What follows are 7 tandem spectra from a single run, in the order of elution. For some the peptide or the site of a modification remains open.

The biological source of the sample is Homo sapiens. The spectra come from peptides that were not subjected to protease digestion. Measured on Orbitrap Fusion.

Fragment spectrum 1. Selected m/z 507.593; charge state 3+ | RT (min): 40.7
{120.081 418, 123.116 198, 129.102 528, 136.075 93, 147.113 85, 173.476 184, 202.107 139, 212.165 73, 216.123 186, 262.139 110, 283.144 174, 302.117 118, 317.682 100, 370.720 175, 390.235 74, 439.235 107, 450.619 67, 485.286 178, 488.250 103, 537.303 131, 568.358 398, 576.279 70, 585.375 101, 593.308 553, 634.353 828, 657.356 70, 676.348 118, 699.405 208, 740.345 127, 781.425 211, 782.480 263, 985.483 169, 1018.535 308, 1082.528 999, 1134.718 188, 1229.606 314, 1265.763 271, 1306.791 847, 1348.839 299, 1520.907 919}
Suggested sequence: KYFPGM(ox)FPFKDK
Conf.: 99%
Peak assignments: 147.11 y1; 262.14 y2; 390.24 y3; 537.30 y4; 634.35 y5; 317.68 y5²⁺; 781.43 y6; 985.48 y8; 1082.53 y9; 1229.61 y10; 439.24 b3; 593.31 b5; 740.35 b6; 129.10 y1-H2O; 1018.54 y9-CH4SO; 576.28 b5-NH3; 676.35 b6-CH4SO; 302.12 int. PGM(ox); 488.25 int. PFKD; 120.08 immonium F; 136.08 immonium Y

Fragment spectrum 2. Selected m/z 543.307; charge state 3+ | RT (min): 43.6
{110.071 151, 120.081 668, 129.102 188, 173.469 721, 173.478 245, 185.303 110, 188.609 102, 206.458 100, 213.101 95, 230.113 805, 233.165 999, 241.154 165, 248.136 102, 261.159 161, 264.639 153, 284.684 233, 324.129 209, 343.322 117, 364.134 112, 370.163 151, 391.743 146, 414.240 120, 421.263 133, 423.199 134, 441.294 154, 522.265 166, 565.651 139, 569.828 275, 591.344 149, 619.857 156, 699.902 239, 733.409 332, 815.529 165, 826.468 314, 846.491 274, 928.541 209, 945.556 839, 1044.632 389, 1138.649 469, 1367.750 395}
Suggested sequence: FIEGHVVIPRIHPN
Conf.: 99%
Peak assignments: 230.11 y2; 733.41 y6; 846.49 y7; 945.56 y8; 1044.63 y9; 591.34 y10²⁺; 619.86 y11²⁺; 1367.75 y12; 261.16 b2; 699.90 b12²⁺; 928.54 y8-NH3; 233.17 a2; 324.13 int. EGH; 423.20 int. EGHV; 110.07 immonium H; 120.08 immonium F

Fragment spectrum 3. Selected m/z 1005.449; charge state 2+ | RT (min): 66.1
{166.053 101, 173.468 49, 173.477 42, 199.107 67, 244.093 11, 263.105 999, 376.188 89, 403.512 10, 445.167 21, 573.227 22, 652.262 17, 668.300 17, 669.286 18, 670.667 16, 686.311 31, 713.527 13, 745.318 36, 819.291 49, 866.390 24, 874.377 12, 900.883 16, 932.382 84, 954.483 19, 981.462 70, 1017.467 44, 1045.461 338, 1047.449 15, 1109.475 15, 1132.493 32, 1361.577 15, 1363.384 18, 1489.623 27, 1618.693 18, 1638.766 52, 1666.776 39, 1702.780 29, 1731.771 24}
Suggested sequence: MYHPQPYGASQYLPNPM(ox)
Conf.: 75%
Peak assignments: 166.05 y1; 263.11 y2; 1045.46 b9; 1132.49 b10; 199.11 y2-CH4SO; 1017.47 a9

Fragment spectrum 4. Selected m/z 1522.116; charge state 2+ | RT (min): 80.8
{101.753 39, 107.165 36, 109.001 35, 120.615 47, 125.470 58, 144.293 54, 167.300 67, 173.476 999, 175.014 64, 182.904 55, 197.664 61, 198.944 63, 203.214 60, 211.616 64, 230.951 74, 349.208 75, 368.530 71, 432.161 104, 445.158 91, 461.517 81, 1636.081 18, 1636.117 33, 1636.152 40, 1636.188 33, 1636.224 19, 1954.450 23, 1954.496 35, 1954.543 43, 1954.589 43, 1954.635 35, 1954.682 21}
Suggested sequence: no confident match

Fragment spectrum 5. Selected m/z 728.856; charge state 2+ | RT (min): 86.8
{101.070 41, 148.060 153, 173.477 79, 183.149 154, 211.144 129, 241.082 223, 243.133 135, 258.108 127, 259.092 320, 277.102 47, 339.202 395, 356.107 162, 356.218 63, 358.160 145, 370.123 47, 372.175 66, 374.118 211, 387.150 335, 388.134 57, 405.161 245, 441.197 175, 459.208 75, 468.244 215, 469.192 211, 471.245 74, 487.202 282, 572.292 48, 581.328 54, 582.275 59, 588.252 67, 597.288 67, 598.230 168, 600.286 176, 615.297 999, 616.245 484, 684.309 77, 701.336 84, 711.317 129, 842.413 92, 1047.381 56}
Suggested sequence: EEDIEIIPIQEE
Conf.: 99%
Peak assignments: 148.06 y1; 277.10 y2; 405.16 y3; 615.30 y5; 259.09 b2; 374.12 b3; 487.20 b4; 616.25 b5; 842.41 b7; 387.15 y3-H2O; 388.13 y3-NH3; 597.29 y5-H2O; 241.08 b2-H2O; 356.11 b3-H2O; 469.19 b4-H2O; 598.23 b5-H2O; 711.32 b6-H2O; 459.21 a4; 588.25 a5; 183.15 int. IP-CO; 211.14 int. IP; 243.13 int. IE; 258.11 int. QE; 339.20 int. PIQ; 356.22 int. IEI; 358.16 int. EDI; 468.24 int. PIQE; 471.25 int. DIEI; 101.07 immonium Q

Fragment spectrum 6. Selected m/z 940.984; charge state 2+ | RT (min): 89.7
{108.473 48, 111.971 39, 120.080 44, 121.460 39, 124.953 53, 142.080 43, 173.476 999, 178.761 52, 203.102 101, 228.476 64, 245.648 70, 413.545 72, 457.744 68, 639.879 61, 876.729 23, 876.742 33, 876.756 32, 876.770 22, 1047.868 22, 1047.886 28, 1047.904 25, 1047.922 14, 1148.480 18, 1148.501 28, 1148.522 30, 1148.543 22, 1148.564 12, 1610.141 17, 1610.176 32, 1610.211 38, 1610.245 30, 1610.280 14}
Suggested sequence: unidentified

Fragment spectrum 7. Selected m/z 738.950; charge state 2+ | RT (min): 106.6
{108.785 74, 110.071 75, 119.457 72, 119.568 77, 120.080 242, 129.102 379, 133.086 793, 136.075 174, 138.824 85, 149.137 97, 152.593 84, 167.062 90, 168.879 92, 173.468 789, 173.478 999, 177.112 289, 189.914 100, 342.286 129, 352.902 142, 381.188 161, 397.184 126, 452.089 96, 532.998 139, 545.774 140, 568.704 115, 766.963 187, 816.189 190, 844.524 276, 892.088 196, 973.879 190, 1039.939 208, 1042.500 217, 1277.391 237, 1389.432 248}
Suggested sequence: not identified